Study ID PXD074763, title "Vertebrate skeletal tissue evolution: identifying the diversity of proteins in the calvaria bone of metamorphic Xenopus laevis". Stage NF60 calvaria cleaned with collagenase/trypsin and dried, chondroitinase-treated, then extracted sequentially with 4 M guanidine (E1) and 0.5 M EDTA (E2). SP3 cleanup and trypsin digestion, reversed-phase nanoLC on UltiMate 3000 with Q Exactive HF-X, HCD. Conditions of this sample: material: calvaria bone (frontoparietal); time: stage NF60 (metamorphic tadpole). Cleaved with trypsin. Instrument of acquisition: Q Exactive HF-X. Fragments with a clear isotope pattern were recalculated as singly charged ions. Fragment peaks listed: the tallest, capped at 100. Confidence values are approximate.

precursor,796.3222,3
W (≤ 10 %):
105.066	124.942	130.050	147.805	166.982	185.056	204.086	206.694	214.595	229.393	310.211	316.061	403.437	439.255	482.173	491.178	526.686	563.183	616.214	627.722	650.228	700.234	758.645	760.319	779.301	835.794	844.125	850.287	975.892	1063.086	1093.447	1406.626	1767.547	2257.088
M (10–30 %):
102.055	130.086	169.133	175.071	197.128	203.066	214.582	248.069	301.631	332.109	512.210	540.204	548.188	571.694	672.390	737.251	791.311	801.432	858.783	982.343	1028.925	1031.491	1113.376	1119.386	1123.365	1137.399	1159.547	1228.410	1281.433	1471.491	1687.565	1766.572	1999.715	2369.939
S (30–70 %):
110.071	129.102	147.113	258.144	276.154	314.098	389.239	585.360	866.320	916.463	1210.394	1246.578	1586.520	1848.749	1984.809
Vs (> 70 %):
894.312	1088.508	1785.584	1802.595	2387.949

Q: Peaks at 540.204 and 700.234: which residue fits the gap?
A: The gap is 160.030, which matches cysteine (C) with carbamidomethylation, residue mass 160.031.

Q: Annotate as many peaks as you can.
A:
y_1 +K 147.113
y_2 +E 276.154
y_3 +L 389.239
y_5 +PV 585.360
y_6 +S 672.390
y_7 +E 801.432
y_8 +D 916.463
y_9 +D 1031.491
y_10 +G 1088.508
y_11 +A 1159.547
y_12 +S 1246.578
y_18 1984.809
b_2 +DS 203.066
b_3 +E 332.109
b_5 +AH 540.204
b_6 +C(cam) 700.234
b_8 +GH 894.312
b_9^2 +S 491.178
b_11 +C(cam)S 1228.410
b_12^2 +A 650.228
b_14 +GD 1471.491
b_15 +D 1586.520
b_17 +ES 1802.595
y_1-H2O 129.102
y_1-NH3 130.086
y_2-H2O 258.144
b_2-H2O 185.056
b_3-H2O 314.098
b_9-H2O^2 482.173
b_10-H2O 1123.365
b_11-H2O 1210.394
b_12-H2O 1281.433
a_2 175.071
a_5 512.210
a_8 866.320
int(PV-CO) 169.133
int(PV) 197.128
int(SC(cam)) 248.069
int(PVL) 310.211
int(PVLE) 439.255
imm E 102.055
imm H 110.071

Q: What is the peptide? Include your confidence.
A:
1) DSEAHC(cam)GHSC(cam)SAGDDESPVLEK (firm, 99%)